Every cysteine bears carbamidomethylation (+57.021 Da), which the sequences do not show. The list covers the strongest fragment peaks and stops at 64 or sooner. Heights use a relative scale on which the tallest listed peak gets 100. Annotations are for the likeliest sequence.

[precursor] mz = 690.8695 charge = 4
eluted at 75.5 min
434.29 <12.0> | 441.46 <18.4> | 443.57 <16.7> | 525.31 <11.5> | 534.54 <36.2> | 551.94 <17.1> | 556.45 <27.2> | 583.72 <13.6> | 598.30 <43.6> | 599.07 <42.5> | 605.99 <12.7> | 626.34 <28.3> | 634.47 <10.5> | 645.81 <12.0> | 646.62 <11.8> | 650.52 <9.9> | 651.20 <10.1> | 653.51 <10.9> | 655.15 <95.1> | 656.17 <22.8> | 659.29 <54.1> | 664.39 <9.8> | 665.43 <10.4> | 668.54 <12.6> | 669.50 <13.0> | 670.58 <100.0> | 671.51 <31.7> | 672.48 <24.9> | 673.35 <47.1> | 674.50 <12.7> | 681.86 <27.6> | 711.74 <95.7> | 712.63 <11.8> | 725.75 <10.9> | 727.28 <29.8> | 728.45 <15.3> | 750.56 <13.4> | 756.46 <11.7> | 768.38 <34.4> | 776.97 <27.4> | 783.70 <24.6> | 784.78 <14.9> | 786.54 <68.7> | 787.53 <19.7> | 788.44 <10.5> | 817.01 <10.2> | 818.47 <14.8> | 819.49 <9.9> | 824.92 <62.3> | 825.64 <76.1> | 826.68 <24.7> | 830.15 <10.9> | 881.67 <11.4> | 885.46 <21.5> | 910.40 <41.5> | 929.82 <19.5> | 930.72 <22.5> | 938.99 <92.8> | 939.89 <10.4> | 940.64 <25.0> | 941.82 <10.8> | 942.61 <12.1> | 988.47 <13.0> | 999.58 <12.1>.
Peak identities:
| m/z | ion |
|---|---|
| 668.54 | y5 |
| 534.54 | y9²⁺ |
| 598.30 | y10²⁺ +K |
| 824.92 | y14²⁺ |
| 881.67 | y15²⁺ +I |
| 910.40 | y16²⁺ +G |
| 938.99 | y17²⁺ +G |
| 659.29 | y18³⁺ +V |
| 673.35 | b7 |
| 786.54 | b8 +L |
| 885.46 | b9 +V |
| 999.58 | b11 +GG |
| 670.58 | b14²⁺ +INL |
| 783.70 | b16²⁺ +LL |
| 655.15 | y11²⁺ or b7-H2O |
| 768.38 | y13²⁺ or b8-H2O |
| 674.50 | b7+i |
| 787.53 | b8+i |
Putative peptide: SGECPAALVGGINLLLKPNTSVQFM(ox)K [99%]
Modifications: oxidation on M25; Explained intensity: 47%; Bonds covered: 10 of 25; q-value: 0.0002; Protein's organism: Mus musculus; Residues the ladder does not order: S1-A7, N13-L14, P18-S21, V22-K26

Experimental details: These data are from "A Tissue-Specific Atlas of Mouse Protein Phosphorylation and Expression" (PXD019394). This sample is of Mus musculus origin. Experimental condition: run type: fraction series; material: brain; extract: whole proteome, in-gel tryptic digest; fraction: 2. Cleaved with trypsin. The fragmentation method was CID, and the measurements were made on LTQ Orbitrap. Expect fragment mass errors of up to 0.5 m/z.